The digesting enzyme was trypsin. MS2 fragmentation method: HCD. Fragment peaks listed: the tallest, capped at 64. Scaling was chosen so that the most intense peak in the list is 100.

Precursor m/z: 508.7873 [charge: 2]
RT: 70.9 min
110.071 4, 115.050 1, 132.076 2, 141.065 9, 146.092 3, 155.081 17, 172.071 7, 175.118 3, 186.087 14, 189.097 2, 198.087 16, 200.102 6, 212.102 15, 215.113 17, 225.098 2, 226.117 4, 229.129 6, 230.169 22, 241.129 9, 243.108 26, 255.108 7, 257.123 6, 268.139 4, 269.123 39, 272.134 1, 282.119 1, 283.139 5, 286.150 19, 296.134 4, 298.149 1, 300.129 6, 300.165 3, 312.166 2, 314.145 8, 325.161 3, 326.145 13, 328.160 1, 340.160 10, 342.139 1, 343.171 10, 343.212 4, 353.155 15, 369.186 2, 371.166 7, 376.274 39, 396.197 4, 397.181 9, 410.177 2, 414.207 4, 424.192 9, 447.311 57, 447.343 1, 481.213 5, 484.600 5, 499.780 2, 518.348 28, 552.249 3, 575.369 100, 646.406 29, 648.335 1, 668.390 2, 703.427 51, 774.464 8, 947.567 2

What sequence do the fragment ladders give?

Since the precursor at m/z 508.7873 has charge 2+, its neutral mass is 1015.560 Da.

y series read C-terminus first; origin at water plus a proton (19.018):
y1 376.274: +357.256 = K(+229.16)
y2 447.311: +71.037 = A
y3 518.348: +71.037 = A
y4 575.369: +57.021 = G
y5 646.406: +71.037 = A
y6 703.427: +57.021 = G
y7 774.464: +71.037 = A
Going from the last y ion to the whole peptide (MH+): 242.10 = tentatively N + Q, order unknown

In the b series, reading runs from the N-terminus and begins at a proton (1.007):
b? 186.087: +185.080 = tentatively A + N, or G + Q, order unknown
b? 243.108: +57.021 = G
b? 314.145: +71.037 = A
b? 371.166: +57.021 = G

Result: [gap 185.080]GAGAGAAK[+229.1629], incomplete where a mass is shown.

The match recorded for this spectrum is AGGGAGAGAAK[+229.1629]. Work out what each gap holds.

The gap of 185.080 is AGG, calculated 185.080.
Peptide mass: 1015.561 Da (calculated).

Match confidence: near certain, 99%
Labelled peaks:
376.274	y1
447.311	y2
518.348	y3
575.369	y4
646.406	y5
703.427	y6
774.464	y7
186.087	b3
243.108	b4
314.145	b5
371.166	b6
225.098	b4-18
296.134	b5-18
353.155	b6-18
424.192	b7-18
481.213	b8-18
552.249	b9-18
215.113	a4
286.150	a5
343.171	a6
499.780	prec-18^2
115.050	int(GG)
172.071	int(GGG)
200.102	int(AGA)
257.123	int(GAGA)
230.169	whole tag